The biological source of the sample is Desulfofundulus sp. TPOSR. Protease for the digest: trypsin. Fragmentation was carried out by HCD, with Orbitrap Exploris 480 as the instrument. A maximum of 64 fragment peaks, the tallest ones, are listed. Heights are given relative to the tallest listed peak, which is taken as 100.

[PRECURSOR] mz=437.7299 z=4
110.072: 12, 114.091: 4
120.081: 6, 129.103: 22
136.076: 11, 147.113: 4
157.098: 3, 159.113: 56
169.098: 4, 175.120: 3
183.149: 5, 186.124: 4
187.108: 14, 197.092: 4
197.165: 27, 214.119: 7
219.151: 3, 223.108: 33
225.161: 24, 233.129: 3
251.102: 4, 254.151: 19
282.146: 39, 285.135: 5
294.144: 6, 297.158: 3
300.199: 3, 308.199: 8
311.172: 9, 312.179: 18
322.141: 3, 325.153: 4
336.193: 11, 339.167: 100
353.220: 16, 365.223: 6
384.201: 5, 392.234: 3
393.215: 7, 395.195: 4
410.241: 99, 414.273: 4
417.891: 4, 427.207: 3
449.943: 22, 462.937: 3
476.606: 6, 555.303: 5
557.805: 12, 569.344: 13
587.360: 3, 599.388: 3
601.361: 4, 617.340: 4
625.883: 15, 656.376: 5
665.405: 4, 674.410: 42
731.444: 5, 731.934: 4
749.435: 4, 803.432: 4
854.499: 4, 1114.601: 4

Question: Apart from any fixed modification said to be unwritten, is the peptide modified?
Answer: No modification to report.

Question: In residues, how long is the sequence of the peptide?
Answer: Peptide length = 14 residues.

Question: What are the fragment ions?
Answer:
m/z 175.120: y1+ +R
m/z 312.179: y2+ +H
m/z 427.207: y3+ +D
m/z 555.303: y4+ +K
m/z 854.499: y7+ +SLV
m/z 1114.601: y9+ +PY
m/z 557.805: y9++
m/z 417.891: y10+++ +H
m/z 251.102: b2+ +SY
m/z 749.435: y6-H2O+
m/z 223.108: a2+
m/z 110.072: imm H
m/z 120.081: imm F
m/z 136.076: imm Y

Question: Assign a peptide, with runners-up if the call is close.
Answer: SYVFHPYSLVKDHR (99%)

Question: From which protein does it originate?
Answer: Peptide chain release factor 2 (prfB, A0A1M6BZA1, Desulfofundulus thermosubterraneus), residues 285 to 298.

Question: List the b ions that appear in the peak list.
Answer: b2.

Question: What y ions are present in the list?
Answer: y1, y2, y3, y4, y7, y9 and y10.

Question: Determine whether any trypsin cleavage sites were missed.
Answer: Count: 1. Location: after K11.